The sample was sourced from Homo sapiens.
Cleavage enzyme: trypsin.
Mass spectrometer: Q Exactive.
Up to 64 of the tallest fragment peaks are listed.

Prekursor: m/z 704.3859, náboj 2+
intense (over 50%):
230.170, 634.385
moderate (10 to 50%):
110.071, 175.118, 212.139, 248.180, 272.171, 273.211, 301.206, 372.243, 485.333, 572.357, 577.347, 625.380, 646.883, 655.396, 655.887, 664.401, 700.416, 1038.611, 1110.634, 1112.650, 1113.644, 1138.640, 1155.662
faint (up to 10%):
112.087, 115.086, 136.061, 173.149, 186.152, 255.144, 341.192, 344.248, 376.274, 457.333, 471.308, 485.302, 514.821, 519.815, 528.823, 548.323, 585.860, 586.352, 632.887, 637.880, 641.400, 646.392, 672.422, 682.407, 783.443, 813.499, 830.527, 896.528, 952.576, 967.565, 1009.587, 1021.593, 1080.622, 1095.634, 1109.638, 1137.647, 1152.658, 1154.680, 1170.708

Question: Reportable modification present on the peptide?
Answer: Yes, specifically a TMT 6/10/11-plex tag on the N-terminus and phosphorylation on S8.

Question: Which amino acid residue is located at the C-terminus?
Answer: R = arginine.

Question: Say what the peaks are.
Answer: [(175.118, "y1+ +R"), (272.171, "y2+ +P"), (301.206, "b1+ +(tmt)-A"), (372.243, "b2+ +A"), (572.357, "b4+ +IS"), (700.416, "b5+ +Q"), (813.499, "b6+ +L"), (485.302, "b7++ +R"), (255.144, "y2-NH3+"), (341.192, "y3-H3PO4+"), (1009.587, "y9-H3PO4+"), (682.407, "b5-H2O+"), (952.576, "b7-NH3+"), (519.815, "b8-H3PO4++"), (273.211, "a1+"), (344.248, "a2+"), (457.333, "a3+"), (672.422, "a5+"), (655.396, "prec-H3PO4++"), (112.087, "imm(R-NH3)"), (230.170, "tag ion")]

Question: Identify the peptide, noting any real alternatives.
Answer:
#1 (tmt)-AAISQLRS(ph)PR (99%)

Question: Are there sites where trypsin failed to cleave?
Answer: 1 in total, after R7.

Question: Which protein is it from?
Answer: Serine/threonine-protein kinase OSR1 (OXSR1, O95747), residues 352 to 361.

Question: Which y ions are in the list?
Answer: y1 and y2.

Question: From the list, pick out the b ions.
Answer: b1, b2, b4, b5, b6 and b7.